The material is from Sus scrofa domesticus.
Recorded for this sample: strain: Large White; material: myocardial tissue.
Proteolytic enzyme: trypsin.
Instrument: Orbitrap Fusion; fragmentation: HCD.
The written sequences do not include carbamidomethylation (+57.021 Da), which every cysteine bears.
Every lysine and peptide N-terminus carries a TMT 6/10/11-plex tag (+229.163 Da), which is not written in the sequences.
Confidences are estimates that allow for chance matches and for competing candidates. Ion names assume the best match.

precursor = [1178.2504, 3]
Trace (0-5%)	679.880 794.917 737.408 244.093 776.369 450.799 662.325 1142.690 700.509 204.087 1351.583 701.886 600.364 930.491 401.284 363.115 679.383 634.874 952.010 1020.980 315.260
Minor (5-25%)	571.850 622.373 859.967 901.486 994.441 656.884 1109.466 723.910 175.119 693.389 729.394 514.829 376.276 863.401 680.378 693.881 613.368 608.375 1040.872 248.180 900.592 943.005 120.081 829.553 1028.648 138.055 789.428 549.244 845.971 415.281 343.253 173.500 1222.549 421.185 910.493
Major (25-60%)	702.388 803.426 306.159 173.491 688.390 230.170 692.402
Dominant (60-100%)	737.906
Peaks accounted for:
y1 +R 175.119
y2 +M 306.159
y3 +D 421.185
y4 +Q 549.244
y5 +I 662.325
y6 +N 776.369
y7 +S 863.401
y8 +M 994.441
y9 +D 1109.466
y10 +I 1222.549
y11 +E 1351.583
b1 +L 343.253
b2 +K 700.509
b3 +E 829.553
b3 2+ 415.281
b4 +A 900.592
b4 2+ 450.799
b5 +Q 1028.648
b5 2+ 514.829
b6 +N 1142.690
b6 2+ 571.850
b7 2+ +T 622.373
b8 2+ +C 702.388
b9 2+ +A 737.906
b10 2+ +M 803.426
b11 2+ +L 859.967
b12 2+ +T 910.493
b7-H2O 2+ 613.368
b8-H2O 2+ 693.389
b8-NH3 2+ 693.881
b9-NH3 2+ 729.394
b10-NH3 2+ 794.917
b12-H2O 2+ 901.486
b13-H2O 2+ 952.010
a1 315.260
int. NE 244.093
int. CAM 363.115
imm(F) 120.081
whole tag 230.170
Candidate sequences:
1. LKEAQNTCAMLTTFNEIDMSNIQDMR (confidence 0.99)
Modifications: only the fixed ones; Molecular formula: C142[13C]8H248N38[15N]2O49S4; Monoisotopic mass: 3531.7236 Da; Precursor mass error: +1.6 ppm; Measured neutral mass: 3531.729 Da; Stretches of unproven order: T13-N15